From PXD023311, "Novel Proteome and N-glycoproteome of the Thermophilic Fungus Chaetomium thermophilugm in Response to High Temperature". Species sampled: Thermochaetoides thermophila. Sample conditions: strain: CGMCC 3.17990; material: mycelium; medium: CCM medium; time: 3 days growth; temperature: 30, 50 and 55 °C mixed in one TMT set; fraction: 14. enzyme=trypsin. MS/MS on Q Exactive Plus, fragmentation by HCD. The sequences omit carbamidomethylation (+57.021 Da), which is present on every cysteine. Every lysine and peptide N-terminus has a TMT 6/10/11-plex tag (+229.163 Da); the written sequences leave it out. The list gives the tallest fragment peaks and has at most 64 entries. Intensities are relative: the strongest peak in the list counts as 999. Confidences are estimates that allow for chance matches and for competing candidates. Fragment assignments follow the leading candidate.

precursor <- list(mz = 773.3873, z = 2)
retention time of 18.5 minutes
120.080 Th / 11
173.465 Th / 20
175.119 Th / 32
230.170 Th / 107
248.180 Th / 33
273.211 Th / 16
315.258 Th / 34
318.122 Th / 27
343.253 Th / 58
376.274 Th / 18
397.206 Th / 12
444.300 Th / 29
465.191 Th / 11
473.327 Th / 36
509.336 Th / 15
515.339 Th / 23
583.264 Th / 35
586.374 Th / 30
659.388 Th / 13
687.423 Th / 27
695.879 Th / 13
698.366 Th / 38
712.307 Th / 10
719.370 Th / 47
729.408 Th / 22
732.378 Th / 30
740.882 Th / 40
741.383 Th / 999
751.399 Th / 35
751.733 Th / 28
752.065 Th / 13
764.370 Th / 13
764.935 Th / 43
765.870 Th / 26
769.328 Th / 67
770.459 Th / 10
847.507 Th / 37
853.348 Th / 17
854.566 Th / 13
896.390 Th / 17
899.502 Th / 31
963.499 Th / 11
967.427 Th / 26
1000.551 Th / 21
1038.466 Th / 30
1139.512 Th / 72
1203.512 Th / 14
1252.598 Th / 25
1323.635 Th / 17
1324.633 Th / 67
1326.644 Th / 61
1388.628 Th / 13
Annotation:
precursor-64(2+)	741.383
tag ion	230.170
y10-64	1139.512
b1	343.253
y4	583.264
a1	315.258
y1	175.119
b7-64	899.502
b4	586.374
y9-64	1038.466
b2	444.300
b5	687.423
y2-17	318.122
y8-64	967.427
b3	515.339
b8-64	1000.551
y7-64	896.390
y10	1203.512
precursor-18(2+)	764.370
imm. F	120.080
b7	963.499
y3-17	465.191
b6-64	770.459
y5	712.307
Leading candidate: LTAATM[+15.9949]ETFCR
ID confidence: probable
Modified residues: oxidation on M6
Formula: C62[13C]4H109N16[15N]O21S2
Calculated mass: 1544.7530 Da
Backbone bonds with an ion: 8 of 10
Protein match: Valine--tRNA ligase, mitochondrial (CTHT_0011860, G0S102)
Residues: 221-231